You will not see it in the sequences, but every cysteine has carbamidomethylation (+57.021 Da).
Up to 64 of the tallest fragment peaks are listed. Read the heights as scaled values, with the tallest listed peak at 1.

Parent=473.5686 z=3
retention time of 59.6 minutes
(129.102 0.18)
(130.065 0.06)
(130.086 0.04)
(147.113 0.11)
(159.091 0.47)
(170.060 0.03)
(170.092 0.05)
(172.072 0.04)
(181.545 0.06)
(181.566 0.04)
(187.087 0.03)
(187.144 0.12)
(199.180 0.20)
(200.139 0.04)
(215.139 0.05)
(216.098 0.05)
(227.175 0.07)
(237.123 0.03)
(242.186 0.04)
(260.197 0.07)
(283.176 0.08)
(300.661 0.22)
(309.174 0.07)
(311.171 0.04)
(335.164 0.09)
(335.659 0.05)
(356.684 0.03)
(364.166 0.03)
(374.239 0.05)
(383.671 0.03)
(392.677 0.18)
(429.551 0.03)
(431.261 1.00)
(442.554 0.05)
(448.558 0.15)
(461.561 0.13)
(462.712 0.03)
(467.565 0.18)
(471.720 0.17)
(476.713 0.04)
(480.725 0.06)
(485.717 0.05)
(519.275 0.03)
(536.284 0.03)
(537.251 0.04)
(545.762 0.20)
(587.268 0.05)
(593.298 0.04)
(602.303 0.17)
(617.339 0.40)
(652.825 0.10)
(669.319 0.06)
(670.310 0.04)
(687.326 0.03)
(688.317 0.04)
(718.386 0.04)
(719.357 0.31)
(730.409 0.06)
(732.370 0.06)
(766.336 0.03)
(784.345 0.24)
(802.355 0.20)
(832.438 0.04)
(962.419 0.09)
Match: GGTLKDDDWGNIK 0.99
Chemical formula: C61H95N17O22; Matched intensity: 70%; Backbone bonds with an ion: 10 of 12; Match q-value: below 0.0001; Species: Mus musculus; Neutral mass: 1417.684 Da; Residues the ladder does not order: none
Ion assignments:
y(1)-H2O: 129.102
y(1)-NH3: 130.086
y(1): 147.113
imm W: 159.091
internal GN: 172.072
internal TL-CO: 187.144
internal TL: 215.139
b(3): 216.098
y(2)-H2O: 242.186
y(2): 260.197
y(5)-NH3^2: 300.661
y(5)^2: 309.174
b(4)-H2O: 311.171
b(7)-H2O^2: 335.164
b(7)-NH3^2: 335.659
y(3): 374.239
b(8)-H2O^2: 392.677
y(4): 431.261
precursor-H2O^3: 467.565
b(9)-H2O^2: 485.717
y(9)-NH3^2: 537.251
y(9)^2: 545.762
y(10)-H2O^2: 593.298
y(10)^2: 602.303
y(5): 617.339
y(11)^2: 652.825
b(7)-H2O: 669.319
b(7)-NH3: 670.310
b(7): 687.326
y(6): 732.370
b(8)-H2O: 784.345
b(8): 802.355
y(8): 962.419

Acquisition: Source species: Mus musculus. Sample conditions: strain: immortalized bone-marrow-derived macrophages (iBMDM); material: cells; genotype: wild type; treatment: Pam3CSK4 priming then transfected Kdo2-lipid A (double stimulation); time: 6 h priming then 24 h transfection. Cleaved with trypsin. Acquired on LTQ Orbitrap Elite with HCD.